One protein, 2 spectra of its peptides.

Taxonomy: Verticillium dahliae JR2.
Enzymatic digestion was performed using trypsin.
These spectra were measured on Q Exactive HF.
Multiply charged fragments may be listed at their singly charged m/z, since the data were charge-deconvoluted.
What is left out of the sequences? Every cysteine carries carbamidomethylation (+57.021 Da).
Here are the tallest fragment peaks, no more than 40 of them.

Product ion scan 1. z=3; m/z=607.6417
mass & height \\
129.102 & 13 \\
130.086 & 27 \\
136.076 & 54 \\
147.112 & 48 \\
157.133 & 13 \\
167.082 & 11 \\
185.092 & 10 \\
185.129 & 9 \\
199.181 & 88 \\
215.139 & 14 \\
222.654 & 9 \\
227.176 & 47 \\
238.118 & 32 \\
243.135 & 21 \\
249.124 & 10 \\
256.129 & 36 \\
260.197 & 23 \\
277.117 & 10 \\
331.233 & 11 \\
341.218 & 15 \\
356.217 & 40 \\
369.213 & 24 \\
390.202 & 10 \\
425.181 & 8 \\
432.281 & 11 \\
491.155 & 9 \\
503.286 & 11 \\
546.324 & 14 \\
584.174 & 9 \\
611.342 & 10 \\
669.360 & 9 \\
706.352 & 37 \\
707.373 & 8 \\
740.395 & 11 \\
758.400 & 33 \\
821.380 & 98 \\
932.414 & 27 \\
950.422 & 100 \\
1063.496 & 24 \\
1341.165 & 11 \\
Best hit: LLEFPSALEDCNTAIK 0.99
Peak assignments:
* 129.102 = y1-H2O+
* 130.086 = y1-NH3+
* 147.112 = y1+
* 157.133 = internal-AL-CO
* 167.082 = internal-PS-H2O
* 185.092 = internal-PS
* 185.129 = internal-AL
* 199.181 = a2+
* 215.139 = internal-LE-CO
* 227.176 = b2+
* 238.118 = internal-PSA-H2O
* 243.135 = internal-LE
* 249.124 = internal-EF-CO
* 256.129 = internal-PSA
* 260.197 = y2+
* 277.117 = internal-EF
* 331.233 = y3+
* 356.217 = b3+
* 369.213 = internal-PSAL
* 390.202 = internal-LEF
* 432.281 = y4+
* 491.155 = internal-DCNT
* 503.286 = b4+
* 546.324 = y5+
* 669.360 = b6-H2O+
* 706.352 = y6+
* 740.395 = b7-H2O+
* 758.400 = b7+
* 821.380 = y7+
* 932.414 = y8-H2O+
* 950.422 = y8+
* 1063.496 = y9+

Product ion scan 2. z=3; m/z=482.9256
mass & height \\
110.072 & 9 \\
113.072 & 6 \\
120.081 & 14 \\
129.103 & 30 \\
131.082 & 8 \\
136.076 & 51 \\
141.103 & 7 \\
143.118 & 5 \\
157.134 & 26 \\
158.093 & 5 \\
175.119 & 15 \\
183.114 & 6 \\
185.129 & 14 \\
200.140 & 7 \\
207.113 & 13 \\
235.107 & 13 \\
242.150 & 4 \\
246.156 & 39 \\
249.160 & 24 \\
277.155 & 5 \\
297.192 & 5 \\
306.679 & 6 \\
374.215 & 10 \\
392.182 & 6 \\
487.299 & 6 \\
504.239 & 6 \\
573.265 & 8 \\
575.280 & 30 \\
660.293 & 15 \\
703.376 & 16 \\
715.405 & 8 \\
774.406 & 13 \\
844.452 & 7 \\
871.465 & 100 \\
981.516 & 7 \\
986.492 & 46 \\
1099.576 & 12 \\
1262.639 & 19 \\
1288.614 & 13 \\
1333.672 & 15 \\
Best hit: LAYIDPAKAEEAR 0.99
Peak assignments:
* 136.076 = imm(Y)
* 157.134 = a2+
* 158.093 = y1-NH3+
* 175.119 = y1+
* 185.129 = b2+
* 200.140 = internal-AK
* 207.113 = internal-AY-CO
* 235.107 = internal-AY
* 246.156 = y2+
* 249.160 = internal-YI-CO
* 277.155 = internal-YI
* 297.192 = internal-PAK
* 392.182 = internal-YID
* 504.239 = y4+
* 575.280 = y5+
* 703.376 = y6+
* 774.406 = y7+
* 871.465 = y8+
* 986.492 = y9+
* 1099.576 = y10+
* 1262.639 = y11+
* 1333.672 = y12+

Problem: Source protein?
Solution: STI1 domain-containing protein (BJF96_g9530, A0A2J8DBF0).

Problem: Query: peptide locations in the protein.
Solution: LAYIDPAKAEEAR (384-396), LLEFPSALEDCNTAIK (439-454).

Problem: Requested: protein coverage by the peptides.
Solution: 5%, that is 29 of 584 residues.